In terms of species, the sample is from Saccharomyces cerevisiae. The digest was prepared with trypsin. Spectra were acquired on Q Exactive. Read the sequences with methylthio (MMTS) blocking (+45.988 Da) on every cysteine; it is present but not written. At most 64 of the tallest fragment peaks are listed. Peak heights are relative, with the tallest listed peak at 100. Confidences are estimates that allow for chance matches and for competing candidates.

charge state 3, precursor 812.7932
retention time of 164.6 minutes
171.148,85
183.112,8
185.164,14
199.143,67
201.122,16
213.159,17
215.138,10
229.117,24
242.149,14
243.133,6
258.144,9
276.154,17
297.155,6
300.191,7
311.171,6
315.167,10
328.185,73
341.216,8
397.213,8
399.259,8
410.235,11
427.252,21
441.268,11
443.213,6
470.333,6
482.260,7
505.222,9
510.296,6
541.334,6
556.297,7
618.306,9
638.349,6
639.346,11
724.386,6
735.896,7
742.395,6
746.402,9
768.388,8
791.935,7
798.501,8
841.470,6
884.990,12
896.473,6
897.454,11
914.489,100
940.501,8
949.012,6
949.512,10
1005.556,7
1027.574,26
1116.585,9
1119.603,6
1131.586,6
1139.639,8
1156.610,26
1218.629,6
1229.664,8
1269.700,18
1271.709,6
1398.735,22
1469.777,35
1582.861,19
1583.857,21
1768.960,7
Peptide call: VVEVLQSVIAELEIPAKLNDEK
Posterior probability: 99%
Formula: C109H186N26O36
Calculated monoisotopic mass: 2435.3523 Da
Intensity explained: 84%
Bonds covered: 17 of 21
Protein match: Eukaryotic translation initiation factor 3 subunit C (NIP1, P32497)
Residues the ladder does not order: P15-A16, N19-D20, E21-K22
Peak labels:
171.148  a2
185.164  internal VL-28
199.143  b2
201.122  internal VE-28
213.159  internal VL
215.138  internal EL-28
229.117  internal VE
242.149  internal LQ
243.133  internal EL
258.144  y2-18
276.154  y2
297.155  internal QSV-18
300.191  a3
315.167  internal QSV
328.185  b3
341.216  internal VLQ
399.259  a4
427.252  b4
441.268  internal VEVL
443.213  internal AELE
505.222  y4
618.306  y5
639.346  internal PAKLND
746.402  y6
791.935  y14(2+)
841.470  y15(2+)
884.990  y16(2+)
896.473  y8-18
914.489  y8
940.501  y17-17(2+)
949.012  y17(2+)
949.512  y17(2+)+i
1005.556  y18(2+)
1027.574  y9
1119.603  y20(2+)
1156.610  y10
1269.700  y11
1398.735  y12
1469.777  y13
1582.861  y14
1583.857  y14+i
1768.960  y16